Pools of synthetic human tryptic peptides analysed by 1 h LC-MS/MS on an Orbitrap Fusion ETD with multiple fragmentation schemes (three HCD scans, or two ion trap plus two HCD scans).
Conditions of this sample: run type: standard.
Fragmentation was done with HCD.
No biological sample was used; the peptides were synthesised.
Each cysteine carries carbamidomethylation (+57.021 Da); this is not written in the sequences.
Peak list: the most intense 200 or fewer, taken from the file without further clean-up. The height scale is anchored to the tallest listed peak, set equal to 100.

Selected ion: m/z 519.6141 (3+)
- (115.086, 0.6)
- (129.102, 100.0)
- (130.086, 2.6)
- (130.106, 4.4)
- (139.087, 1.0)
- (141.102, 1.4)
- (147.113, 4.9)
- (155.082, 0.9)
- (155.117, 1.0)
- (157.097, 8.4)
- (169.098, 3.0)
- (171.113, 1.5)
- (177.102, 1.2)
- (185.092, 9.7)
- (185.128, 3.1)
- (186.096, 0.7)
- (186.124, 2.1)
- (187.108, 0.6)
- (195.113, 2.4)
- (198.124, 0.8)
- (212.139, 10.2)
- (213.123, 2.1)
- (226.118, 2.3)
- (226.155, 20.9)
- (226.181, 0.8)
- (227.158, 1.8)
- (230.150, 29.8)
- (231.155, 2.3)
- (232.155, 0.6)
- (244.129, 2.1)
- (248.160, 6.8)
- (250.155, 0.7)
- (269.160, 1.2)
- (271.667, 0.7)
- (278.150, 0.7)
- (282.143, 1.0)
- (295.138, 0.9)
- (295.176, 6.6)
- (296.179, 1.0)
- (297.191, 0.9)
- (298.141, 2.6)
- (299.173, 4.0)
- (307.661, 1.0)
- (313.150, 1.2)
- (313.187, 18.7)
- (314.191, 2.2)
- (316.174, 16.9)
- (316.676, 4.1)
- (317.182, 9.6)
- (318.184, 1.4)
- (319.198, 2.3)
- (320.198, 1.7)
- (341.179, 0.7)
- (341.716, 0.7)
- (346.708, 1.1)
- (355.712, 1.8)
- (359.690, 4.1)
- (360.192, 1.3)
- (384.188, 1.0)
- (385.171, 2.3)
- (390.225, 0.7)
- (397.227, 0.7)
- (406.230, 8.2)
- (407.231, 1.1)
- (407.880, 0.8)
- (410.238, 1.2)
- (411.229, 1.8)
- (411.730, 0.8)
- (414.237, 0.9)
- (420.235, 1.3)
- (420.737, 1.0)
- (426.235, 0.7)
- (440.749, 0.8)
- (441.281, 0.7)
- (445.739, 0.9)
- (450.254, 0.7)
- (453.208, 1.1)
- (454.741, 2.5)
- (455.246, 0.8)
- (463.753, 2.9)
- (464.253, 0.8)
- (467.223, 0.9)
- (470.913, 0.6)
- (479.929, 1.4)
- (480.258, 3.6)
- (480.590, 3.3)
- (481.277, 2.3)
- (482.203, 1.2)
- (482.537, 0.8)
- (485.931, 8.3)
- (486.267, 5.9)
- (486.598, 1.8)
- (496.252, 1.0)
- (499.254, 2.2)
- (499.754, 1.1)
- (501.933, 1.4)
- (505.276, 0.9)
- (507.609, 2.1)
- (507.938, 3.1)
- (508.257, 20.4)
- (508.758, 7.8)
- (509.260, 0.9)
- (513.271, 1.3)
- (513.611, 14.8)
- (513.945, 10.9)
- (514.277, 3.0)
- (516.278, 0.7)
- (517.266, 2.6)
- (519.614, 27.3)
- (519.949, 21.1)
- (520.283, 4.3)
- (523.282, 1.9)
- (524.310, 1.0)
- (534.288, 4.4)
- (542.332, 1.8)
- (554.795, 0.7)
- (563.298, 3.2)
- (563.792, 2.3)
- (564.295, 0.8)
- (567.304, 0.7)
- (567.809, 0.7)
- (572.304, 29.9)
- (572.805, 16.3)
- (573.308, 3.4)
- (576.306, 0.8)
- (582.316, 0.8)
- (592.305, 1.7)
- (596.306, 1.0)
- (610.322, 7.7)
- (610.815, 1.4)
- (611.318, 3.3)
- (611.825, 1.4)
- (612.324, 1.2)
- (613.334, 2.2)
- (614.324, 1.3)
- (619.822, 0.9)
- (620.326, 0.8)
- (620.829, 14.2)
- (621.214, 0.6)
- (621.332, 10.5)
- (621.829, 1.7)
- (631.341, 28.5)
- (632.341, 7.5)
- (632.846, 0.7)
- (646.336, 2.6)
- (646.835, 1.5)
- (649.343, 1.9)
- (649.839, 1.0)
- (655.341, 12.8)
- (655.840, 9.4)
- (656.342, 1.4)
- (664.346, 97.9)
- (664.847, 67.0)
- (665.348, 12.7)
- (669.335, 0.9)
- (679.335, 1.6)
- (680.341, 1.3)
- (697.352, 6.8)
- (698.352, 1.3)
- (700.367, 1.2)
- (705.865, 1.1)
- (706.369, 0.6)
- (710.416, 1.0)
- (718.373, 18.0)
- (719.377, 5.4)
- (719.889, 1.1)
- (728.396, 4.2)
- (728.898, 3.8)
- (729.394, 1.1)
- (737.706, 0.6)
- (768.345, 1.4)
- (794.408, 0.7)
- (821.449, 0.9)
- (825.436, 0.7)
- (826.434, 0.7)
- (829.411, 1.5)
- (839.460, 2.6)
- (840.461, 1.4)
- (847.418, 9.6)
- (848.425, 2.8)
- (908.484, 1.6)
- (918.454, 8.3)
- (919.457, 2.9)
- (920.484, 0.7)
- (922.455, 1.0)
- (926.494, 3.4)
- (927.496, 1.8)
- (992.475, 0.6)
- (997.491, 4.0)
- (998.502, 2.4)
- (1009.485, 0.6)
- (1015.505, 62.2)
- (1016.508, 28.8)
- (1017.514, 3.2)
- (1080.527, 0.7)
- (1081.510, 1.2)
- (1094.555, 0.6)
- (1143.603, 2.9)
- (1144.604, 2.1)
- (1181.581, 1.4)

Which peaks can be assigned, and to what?
y1 147.113, y2 248.160, y3 319.198, y4 406.230, y5 534.288, y6 631.341, y6++ 316.174, y7 718.373, y7++ 359.690, y8 847.418, y9 918.454, y10 1015.505, y10++ 508.257, y11 1143.603, y11++ 572.304, y12++ 620.829, y13++ 664.346, y14++ 728.396, y14+++ 485.931, b2 230.150, b3 317.182, b4 414.237, b5 542.332, b5++ 271.667, b7 710.416, b7++ 355.712, b8 839.460, b8++ 420.235, b9 926.494, b9++ 463.753, b11++ 576.306, b12++ 619.822, b13++ 655.341, b14++ 705.865, y1-H2O 129.102, y1-NH3 130.086, y5-H2O 516.278, y5-NH3 517.266, y6-H2O 613.334, y6-NH3++ 307.661, y7-H2O 700.367, y8-H2O 829.411, y10-H2O 997.491, y10-H2O++ 499.254, y11-H2O++ 563.298, y11-NH3++ 563.792, b2-H2O 212.139, b2-NH3 213.123, b3-H2O 299.173, b7-H2O++ 346.708, b8-H2O 821.449, b8-H2O++ 411.229, b9-H2O 908.484, b9-H2O++ 454.741, b11-H2O++ 567.304, b12-H2O++ 610.815, b13-H2O++ 646.336, b14-NH3++ 697.352, parent-H2O+++ 513.611, parent+++ 519.614, internal PA-CO 141.102, internal SP-CO 157.097, internal PA 169.098, internal SP 185.092, internal PQ-CO 198.124, internal PQ 226.118, internal PK 226.155, internal SPQ-H2O 295.138, internal KSP-H2O 295.176, internal KPA 297.191, internal PAE 298.141, internal SPQ 313.150, internal KSP 313.187, internal PQSA 384.188, internal PAES 385.171, internal SPKP 410.238, internal KPAE 426.235, internal KSPK 441.281, internal PKPAES 610.322, y1-H2O isotope 130.106, internal SP isotope 186.096, internal PK isotope 227.158, b2 isotope 231.155, internal KSP-H2O isotope 296.179, internal KSP isotope 314.191, y6++ isotope 316.676, b3 isotope 318.184, y7++ isotope 360.192, y4 isotope 407.231, b8-H2O++ isotope 411.730, b8++ isotope 420.737, b9-H2O++ isotope 455.246, b9++ isotope 464.253, y14+++ isotope 486.267, y14+++ 2nd isotope 486.598, y10-H2O++ isotope 499.754, y10++ isotope 508.758, y10++ 2nd isotope 509.260, parent-H2O+++ isotope 513.945, parent-H2O+++ 2nd isotope 514.277, parent+++ isotope 519.949, parent+++ 2nd isotope 520.283, y11-NH3++ isotope 564.295, b11-H2O++ isotope 567.809, y11++ isotope 572.805, y11++ 2nd isotope 573.308, b12++ isotope 620.326, y12++ isotope 621.332, y12++ 2nd isotope 621.829, y6 isotope 632.341, b13-H2O++ isotope 646.835, b13++ isotope 655.840, b13++ 2nd isotope 656.342, y13++ isotope 664.847, y13++ 2nd isotope 665.348, b14++ isotope 706.369, y7 isotope 719.377, y14++ isotope 728.898, y14++ 2nd isotope 729.394, b8 isotope 840.461, y8 isotope 848.425, y9 isotope 919.457, b9 isotope 927.496, y10-H2O isotope 998.502, y10 isotope 1016.508, y10 2nd isotope 1017.514, y11 isotope 1144.604

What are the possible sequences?
TKSPKPAESPQSATK
ID confidence: secure, 99%